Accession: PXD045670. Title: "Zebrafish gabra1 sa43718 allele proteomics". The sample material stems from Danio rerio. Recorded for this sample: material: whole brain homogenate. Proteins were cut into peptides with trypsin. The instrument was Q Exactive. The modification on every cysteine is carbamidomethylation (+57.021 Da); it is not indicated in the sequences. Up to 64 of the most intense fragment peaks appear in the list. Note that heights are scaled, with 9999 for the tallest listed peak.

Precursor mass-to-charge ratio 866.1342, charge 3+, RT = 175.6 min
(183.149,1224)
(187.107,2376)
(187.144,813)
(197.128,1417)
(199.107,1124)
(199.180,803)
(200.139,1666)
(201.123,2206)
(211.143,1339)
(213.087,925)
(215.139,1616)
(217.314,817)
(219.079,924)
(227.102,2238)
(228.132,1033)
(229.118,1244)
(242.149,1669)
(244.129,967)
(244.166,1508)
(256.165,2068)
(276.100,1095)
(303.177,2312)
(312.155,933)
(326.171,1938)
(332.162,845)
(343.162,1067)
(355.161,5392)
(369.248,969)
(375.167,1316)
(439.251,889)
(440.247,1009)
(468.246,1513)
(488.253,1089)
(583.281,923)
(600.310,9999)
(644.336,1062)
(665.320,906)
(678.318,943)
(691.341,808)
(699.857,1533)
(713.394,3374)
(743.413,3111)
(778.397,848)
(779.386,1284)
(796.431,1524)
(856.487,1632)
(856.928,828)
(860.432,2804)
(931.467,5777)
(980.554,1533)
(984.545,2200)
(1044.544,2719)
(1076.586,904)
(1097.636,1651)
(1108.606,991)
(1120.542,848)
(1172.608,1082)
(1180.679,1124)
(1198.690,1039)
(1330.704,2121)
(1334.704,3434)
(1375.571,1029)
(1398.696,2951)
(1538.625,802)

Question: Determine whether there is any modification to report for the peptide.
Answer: Yes. To be listed: oxidation on M5 and oxidation on M17.

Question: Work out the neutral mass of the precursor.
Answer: The expression (m/z − 1.00728) × 3 evaluates to 2595.381 Da.

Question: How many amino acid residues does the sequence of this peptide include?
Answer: Length: 23 residues.

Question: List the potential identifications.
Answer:
- AALIM(+15.99)QVLQLTPEQIAM(+15.99)LPAEQR, probability 99%

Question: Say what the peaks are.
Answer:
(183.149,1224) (internal-LP-CO)
(187.107,2376) (unknown)
(187.144,813) (internal-LT-CO)
(197.128,1417) (internal-LT-H2O)
(199.107,1124) (internal-TP)
(199.180,803) (unknown)
(200.139,1666) (internal-QV-CO)
(201.123,2206) (unknown)
(211.143,1339) (internal-LP)
(213.087,925) (unknown)
(215.139,1616) (internal-LT)
(217.314,817) (unknown)
(219.079,924) (internal-AM(+15.99))
(227.102,2238) (internal-PE)
(228.132,1033) (internal-QV)
(229.118,1244) (unknown)
(242.149,1669) (internal-LQ)
(244.129,967) (unknown)
(244.166,1508) (unknown)
(256.165,2068) (b3)
(276.100,1095) (internal-M(+15.99)Q)
(303.177,2312) (y2)
(312.155,933) (unknown)
(326.171,1938) (unknown)
(332.162,845) (internal-IAM(+15.99))
(343.162,1067) (unknown)
(355.161,5392) (internal-PEQ)
(369.248,969) (b4)
(375.167,1316) (internal-M(+15.99)QV)
(439.251,889) (unknown)
(440.247,1009) (internal-QLTP)
(468.246,1513) (internal-PEQI)
(488.253,1089) (internal-IM(+15.99)QV)
(583.281,923) (y5-NH3)
(600.310,9999) (y5)
(644.336,1062) (b6)
(665.320,906) (unknown)
(678.318,943) (unknown)
(691.341,808) (y12-NH3^2)
(699.857,1533) (y12^2)
(713.394,3374) (y6)
(743.413,3111) (b7)
(778.397,848) (unknown)
(779.386,1284) (unknown)
(796.431,1524) (y7-CH4SO)
(856.487,1632) (b8)
(856.928,828) (unknown)
(860.432,2804) (y7)
(931.467,5777) (y8)
(980.554,1533) (y9-CH4SO)
(984.545,2200) (b9)
(1044.544,2719) (y9)
(1076.586,904) (unknown)
(1097.636,1651) (b10)
(1108.606,991) (y10-CH4SO)
(1120.542,848) (unknown)
(1172.608,1082) (y10)
(1180.679,1124) (b11-H2O)
(1198.690,1039) (b11)
(1330.704,2121) (unknown)
(1334.704,3434) (y12-CH4SO)
(1375.571,1029) (unknown)
(1398.696,2951) (y12)
(1538.625,802) (unknown)

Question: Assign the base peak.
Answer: The identity of the m/z 600.310 peak is y5: the last 5 residues (PAEQR), charge 1+.

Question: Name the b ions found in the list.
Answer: b3, b4, b6, b7, b8, b9, b10 and b11.

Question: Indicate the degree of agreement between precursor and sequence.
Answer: The theoretical value, m/z 866.1328, yields a relative error of +1.7 ppm.

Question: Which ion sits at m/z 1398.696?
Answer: m/z 1398.696 is assigned as y12, that is, the last 12 residues (PEQIAMLPAEQR), charge 1+.